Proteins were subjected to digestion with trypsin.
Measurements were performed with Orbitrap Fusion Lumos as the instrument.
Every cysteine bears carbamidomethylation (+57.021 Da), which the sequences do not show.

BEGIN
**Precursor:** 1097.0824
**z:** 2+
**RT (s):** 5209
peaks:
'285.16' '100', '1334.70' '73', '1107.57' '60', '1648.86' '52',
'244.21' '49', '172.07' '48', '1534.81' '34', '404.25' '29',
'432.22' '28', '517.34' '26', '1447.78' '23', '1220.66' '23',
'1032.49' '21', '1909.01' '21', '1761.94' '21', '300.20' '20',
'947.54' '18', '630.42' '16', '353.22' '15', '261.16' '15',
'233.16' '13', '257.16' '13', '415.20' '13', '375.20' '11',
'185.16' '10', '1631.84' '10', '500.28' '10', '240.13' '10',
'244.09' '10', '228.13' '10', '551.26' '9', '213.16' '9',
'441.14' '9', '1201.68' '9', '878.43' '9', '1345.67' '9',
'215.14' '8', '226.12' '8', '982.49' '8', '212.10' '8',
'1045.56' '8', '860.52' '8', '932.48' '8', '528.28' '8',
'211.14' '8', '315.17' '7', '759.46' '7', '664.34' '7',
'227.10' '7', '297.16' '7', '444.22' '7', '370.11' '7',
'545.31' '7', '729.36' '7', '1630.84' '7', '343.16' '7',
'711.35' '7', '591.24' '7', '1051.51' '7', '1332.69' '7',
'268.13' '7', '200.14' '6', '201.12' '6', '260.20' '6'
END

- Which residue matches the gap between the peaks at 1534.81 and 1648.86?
  The difference is 114.05, which corresponds to asparagine (N), residue mass 114.04.

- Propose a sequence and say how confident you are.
  NGIFLNSINICSTEILGSIK - secure, 99%

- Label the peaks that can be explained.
  * 172.07 = b2
* 200.14 = internal-LN-CO
* 201.12 = internal-SI
* 228.13 = internal-LN
* 233.16 = internal-IF-CO
* 257.16 = a3
* 260.20 = y2
* 261.16 = internal-IF
* 268.13 = b3-NH3
* 285.16 = b3
* 297.16 = internal-LNS-H2O
* 315.17 = internal-LNS
* 375.20 = internal-FLN
* 404.25 = y4
* 415.20 = b4-NH3
* 432.22 = b4
* 517.34 = y5
* 528.28 = b5-NH3
* 545.31 = b5
* 630.42 = y6
* 729.36 = b7-NH3
* 759.46 = y7
* 860.52 = y8
* 947.54 = y9
* 1107.57 = y10
* 1220.66 = y11
* 1334.70 = y12
* 1447.78 = y13
* 1534.81 = y14
* 1630.84 = y15-H2O
* 1631.84 = y15-NH3
* 1648.86 = y15
* 1761.94 = y16
* 1909.01 = y17

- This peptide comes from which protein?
  Cleavage and polyadenylation specificity factor subunit, putative (EHI_106110, C4M386), residues 496 to 515.

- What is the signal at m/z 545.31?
  Identity of m/z 545.31: b5 - the first 5 residues (NGIFL), charge 1+.

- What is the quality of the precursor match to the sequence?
  We calculate m/z 1097.0828, so the error is -0.4 ppm.

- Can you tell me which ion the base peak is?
  You are looking at b3 at m/z 285.16, which corresponds to the first 3 residues (NGI), charge 1+.